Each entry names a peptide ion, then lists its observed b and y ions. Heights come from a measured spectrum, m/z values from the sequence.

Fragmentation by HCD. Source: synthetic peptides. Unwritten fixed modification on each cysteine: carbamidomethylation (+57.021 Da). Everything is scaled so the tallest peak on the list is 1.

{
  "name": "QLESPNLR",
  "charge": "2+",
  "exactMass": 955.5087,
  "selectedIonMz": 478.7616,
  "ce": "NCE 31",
  "mz_values": [175.119, 242.150, 250.153, 288.203, 293.669, 371.193, 402.246, 499.299, 586.331, 715.373, 828.457],
  "intensity_values": [0.14, 0.07, 0.27, 0.05, 0.07, 0.03, 0.07, 0.83, 0.74, 1.00, 0.11],
  "ann": ["y1", "b2", "y4^2", "y2", "y5^2", "b3", "y3", "y4", "y5", "y6", "y7"]
}

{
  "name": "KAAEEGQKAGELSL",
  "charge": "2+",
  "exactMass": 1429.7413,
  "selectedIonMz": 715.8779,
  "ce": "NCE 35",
  "mz_values": [132.102, 200.139, 219.134, 271.176, 332.218, 400.219, 421.722, 457.241, 485.751, 529.262, 550.273, 589.319, 606.815, 650.331, 714.342, 717.414, 842.437, 845.473, 902.494, 913.474, 970.495, 1031.537, 1099.538, 1160.579, 1212.622, 1231.616, 1302.654],
  "intensity_values": [0.28, 0.38, 1.00, 0.33, 0.12, 0.33, 0.03, 0.15, 0.10, 0.45, 0.43, 0.08, 0.38, 0.25, 0.97, 0.38, 0.38, 0.05, 0.30, 0.20, 0.10, 0.20, 0.30, 0.12, 0.12, 0.30, 0.18],
  "ann": ["y1", "b2", "y2", "b3", "y3", "b4", "b8^2", "b9^2", "b10^2", "b5", "b11^2", "y6", "b12^2", "b13^2", "b7", "y7", "b8", "y8", "y9", "b9", "b10", "y10", "b11", "y11", "b12", "y12", "y13"]
}

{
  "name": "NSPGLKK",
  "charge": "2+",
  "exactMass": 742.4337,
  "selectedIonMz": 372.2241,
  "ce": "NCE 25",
  "mz_values": [147.113, 202.082, 271.687, 275.208, 315.203, 388.292, 445.313, 542.366, 629.398],
  "intensity_values": [0.05, 0.32, 0.21, 0.04, 0.13, 0.01, 0.07, 1.00, 0.14],
  "ann": ["y1", "b2", "y5^2", "y2", "y6^2", "y3", "y4", "y5", "y6"]
}

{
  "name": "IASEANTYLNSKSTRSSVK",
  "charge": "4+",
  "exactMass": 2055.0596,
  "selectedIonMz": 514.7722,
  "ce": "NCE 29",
  "mz_values": [147.113, 185.128, 272.160, 402.898, 457.253, 490.280, 490.935, 528.950, 546.281, 547.302, 552.629, 595.643, 603.844, 624.653, 648.332, 685.375, 687.331, 735.899, 764.426, 792.921, 828.439, 892.961, 936.477],
  "intensity_values": [0.20, 0.43, 0.02, 0.04, 0.04, 0.09, 0.04, 0.08, 0.25, 0.39, 0.13, 0.07, 0.53, 0.41, 0.43, 0.41, 0.04, 0.39, 0.08, 0.52, 1.00, 0.27, 0.07],
  "ann": ["y1", "b2", "b3", "y11^3", "y12^3", "y9^2", "y13^3", "y14^3", "b15^3", "y10^2", "y15^3", "y16^3", "y11^2", "y17^3", "y18^3", "y12^2", "b7", "y13^2", "y7", "y14^2", "y15^2", "y16^2", "y17^2"]
}

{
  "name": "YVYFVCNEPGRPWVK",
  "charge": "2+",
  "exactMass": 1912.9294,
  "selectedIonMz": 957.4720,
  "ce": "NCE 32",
  "mz_values": [147.113, 246.181, 263.139, 426.202, 529.313, 573.271, 621.806, 671.340, 672.339, 685.414, 742.436, 744.874, 826.406, 839.489, 875.940, 968.531, 1082.574, 1242.605, 1341.673, 1385.631, 1488.742, 1651.805],
  "intensity_values": [0.16, 0.07, 0.84, 0.54, 0.22, 0.12, 0.10, 0.12, 0.05, 0.05, 0.04, 0.12, 0.22, 1.00, 0.05, 0.15, 0.27, 0.95, 0.45, 0.10, 0.28, 0.19],
  "ann": ["y1", "y2", "b2", "b3", "y4", "b4", "y10^2", "y11^2", "b5", "y5", "y6", "y12^2", "y13^2", "y7", "y14^2", "y8", "y9", "y10", "y11", "b11", "y12", "y13"]
}

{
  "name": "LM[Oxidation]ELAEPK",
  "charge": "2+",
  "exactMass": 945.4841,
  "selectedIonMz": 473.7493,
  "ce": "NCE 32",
  "mz_values": [147.113, 244.166, 261.127, 373.208, 390.169, 417.207, 444.245, 503.253, 557.329, 574.291, 686.372, 833.407],
  "intensity_values": [0.12, 1.00, 0.14, 0.04, 0.17, 0.05, 0.15, 0.02, 0.15, 0.01, 0.46, 0.17],
  "ann": ["y1", "y2", "b2", "y3", "b3", "y7^2", "y4", "b4", "y5", "b5", "y6", "y7"]
}

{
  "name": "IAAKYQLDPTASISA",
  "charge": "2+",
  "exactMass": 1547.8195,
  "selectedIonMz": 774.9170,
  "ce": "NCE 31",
  "mz_values": [177.087, 185.128, 256.166, 290.171, 384.261, 452.250, 500.777, 547.324, 551.301, 630.335, 646.341, 675.382, 718.375, 730.393, 788.466, 903.493, 1002.510, 1101.594, 1172.631, 1259.663],
  "intensity_values": [0.45, 0.30, 0.10, 0.09, 0.10, 0.19, 0.10, 0.09, 0.17, 0.20, 0.16, 0.28, 0.06, 0.04, 0.31, 1.00, 0.04, 0.08, 0.15, 0.22],
  "ann": ["y2", "b2", "b3", "y3", "b4", "b8^2", "b9^2", "b5", "b10^2", "b12^2", "y7", "b6", "y14^2", "b14^2", "b7", "b8", "y10", "b10", "b11", "b12"]
}

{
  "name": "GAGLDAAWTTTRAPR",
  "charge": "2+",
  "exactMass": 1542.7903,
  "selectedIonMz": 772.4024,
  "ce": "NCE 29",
  "mz_values": [175.119, 186.087, 272.172, 299.171, 343.209, 414.198, 485.235, 494.770, 499.310, 530.288, 556.273, 565.807, 600.358, 623.320, 679.862, 701.405, 708.373, 743.892, 802.453, 988.532, 1059.569, 1130.607, 1201.596, 1245.633, 1272.633, 1369.686],
  "intensity_values": [0.07, 0.04, 0.07, 0.02, 0.07, 0.04, 0.03, 0.03, 0.01, 0.04, 0.05, 1.00, 0.01, 0.05, 0.02, 0.02, 0.07, 0.02, 0.04, 0.04, 0.03, 0.02, 0.04, 0.03, 0.03, 0.02],
  "ann": ["y1", "b3", "y2", "b4", "y3", "b5", "b6", "y8^2", "y4", "y9^2", "b7", "y10^2", "y5", "y11^2", "y12^2", "y6", "y13^2", "y14^2", "y7", "y8", "y9", "y10", "b12", "y11", "b13", "b14"]
}

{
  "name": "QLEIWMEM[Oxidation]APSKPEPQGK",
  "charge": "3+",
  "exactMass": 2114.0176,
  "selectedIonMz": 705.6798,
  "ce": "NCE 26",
  "mz_values": [147.113, 204.134, 242.150, 371.193, 429.246, 484.264, 593.300, 655.341, 657.822, 670.356, 723.342, 816.381, 872.923, 937.445, 967.521],
  "intensity_values": [0.21, 0.11, 0.21, 0.19, 0.15, 0.11, 0.18, 0.15, 0.29, 0.11, 0.68, 1.00, 0.32, 0.37, 0.21],
  "ann": ["y1", "y2", "b2", "b3", "y4", "y9^2", "y11^2", "y6", "y12^2", "b5", "y13^2", "y14^2", "y15^2", "y16^2", "y9"]
}

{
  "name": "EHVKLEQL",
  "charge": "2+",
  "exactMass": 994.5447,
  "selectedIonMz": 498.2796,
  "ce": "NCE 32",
  "mz_values": [132.102, 260.160, 267.109, 366.177, 368.703, 432.732, 433.758, 494.272, 607.356, 630.382, 729.451, 736.399, 864.457],
  "intensity_values": [0.33, 0.15, 1.00, 0.48, 0.12, 0.14, 0.28, 0.05, 0.16, 0.26, 0.51, 0.23, 0.10],
  "ann": ["y1", "y2", "b2", "b3", "b6^2", "b7^2", "y7^2", "b4", "b5", "y5", "y6", "b6", "b7"]
}